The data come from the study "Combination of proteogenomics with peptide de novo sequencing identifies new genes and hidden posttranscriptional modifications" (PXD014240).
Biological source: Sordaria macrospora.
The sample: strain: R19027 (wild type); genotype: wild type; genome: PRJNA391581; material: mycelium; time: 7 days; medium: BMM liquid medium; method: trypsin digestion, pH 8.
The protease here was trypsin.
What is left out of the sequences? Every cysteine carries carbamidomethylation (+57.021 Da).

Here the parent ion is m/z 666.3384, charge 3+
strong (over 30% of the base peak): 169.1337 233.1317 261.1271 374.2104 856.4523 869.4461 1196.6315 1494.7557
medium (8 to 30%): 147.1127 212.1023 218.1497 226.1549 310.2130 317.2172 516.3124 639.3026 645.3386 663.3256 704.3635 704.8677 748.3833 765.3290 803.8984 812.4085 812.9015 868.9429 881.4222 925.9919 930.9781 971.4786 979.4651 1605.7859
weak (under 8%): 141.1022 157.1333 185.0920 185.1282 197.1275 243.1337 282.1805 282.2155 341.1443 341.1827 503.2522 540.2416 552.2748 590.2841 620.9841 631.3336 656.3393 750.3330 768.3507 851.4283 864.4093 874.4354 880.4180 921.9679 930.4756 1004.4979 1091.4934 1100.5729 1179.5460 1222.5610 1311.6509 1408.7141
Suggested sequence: M[Oxidation]LLESPNPKDPQDAQVAK
Confidence in the match: secure
Could also be: -
Modifications: oxidation on M1 | Theoretical neutral mass: 1995.9935 Da | Mass error: -0.1 ppm | Explained intensity: 64% | Bonds covered: 11 of 17 | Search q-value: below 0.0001 | Source protein: Ubiquitin-conjugating enzyme E2 1 (SMACR_03927, A0A8S9A346) | Species: Sordaria macrospora | Residues whose order the peaks leave open: M1-L2, P6-N7, P8-K9, P11-D13, A14-Q15
Ions assigned: y1 147.1127; internal-SP 185.0920; b2-CH4SO 197.1275; internal-PN 212.1023; y2 218.1497; internal-PK 226.1549; a2 233.1317; internal-LE 243.1337; b2 261.1271; b3-CH4SO 310.2130; y3 317.2172; internal-DPQ 341.1443; internal-PKD 341.1827; b3 374.2104; b4 503.2522; y5 516.3124; internal-PQDAQ 540.2416; internal-PNPKD 552.2748; b5 590.2841; y13^2 704.3635; b14-NH3^2 768.3507; y15^2 812.4085; y8 856.4523; y16^2 868.9429; b8-H2O 880.4180; y9 971.4786; y11 1196.6315; y14 1494.7557; y15-H2O 1605.7859